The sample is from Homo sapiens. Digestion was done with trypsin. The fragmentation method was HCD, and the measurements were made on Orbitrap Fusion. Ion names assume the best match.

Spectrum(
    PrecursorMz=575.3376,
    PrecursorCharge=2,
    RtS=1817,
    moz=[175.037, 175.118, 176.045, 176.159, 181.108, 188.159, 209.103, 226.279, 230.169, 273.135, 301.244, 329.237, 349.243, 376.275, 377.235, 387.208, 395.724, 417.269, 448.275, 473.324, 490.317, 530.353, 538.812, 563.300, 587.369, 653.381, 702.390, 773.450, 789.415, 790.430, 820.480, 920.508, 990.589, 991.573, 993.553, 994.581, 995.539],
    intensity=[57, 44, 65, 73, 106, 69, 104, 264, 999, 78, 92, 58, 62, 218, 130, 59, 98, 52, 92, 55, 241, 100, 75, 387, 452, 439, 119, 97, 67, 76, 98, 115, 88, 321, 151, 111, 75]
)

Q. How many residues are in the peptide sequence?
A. Peptide length = 7 residues.

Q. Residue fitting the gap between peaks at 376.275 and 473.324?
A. The match is proline (P): gap 97.049, residue mass 97.053.

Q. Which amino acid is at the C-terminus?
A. The residue is lysine (K).

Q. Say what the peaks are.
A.
mz,ion
376.275,y1+ +K(+229.16)
473.324,y2+ +P
530.353,y3+ +G
587.369,y4+ +G
702.390,y5+ +D
773.450,y6+ +A
377.235,b1+ +(+229.16)-F
448.275,b2+ +A
563.300,b3+ +D
349.243,a1+
230.169,intact tag

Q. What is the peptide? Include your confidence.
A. (+229.16)-FADGGPK(+229.16) [almost certain, 99%]

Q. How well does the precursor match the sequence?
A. With a calculated m/z of 575.3371, the error comes to +1.0 ppm.

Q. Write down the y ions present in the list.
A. y1, y2, y3, y4, y5 and y6.

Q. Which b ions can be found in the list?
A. b1, b2 and b3.

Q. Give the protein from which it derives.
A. RNA-binding motif, single-stranded-interacting protein 2 (RBMS2, Q15434), residues 217 to 223.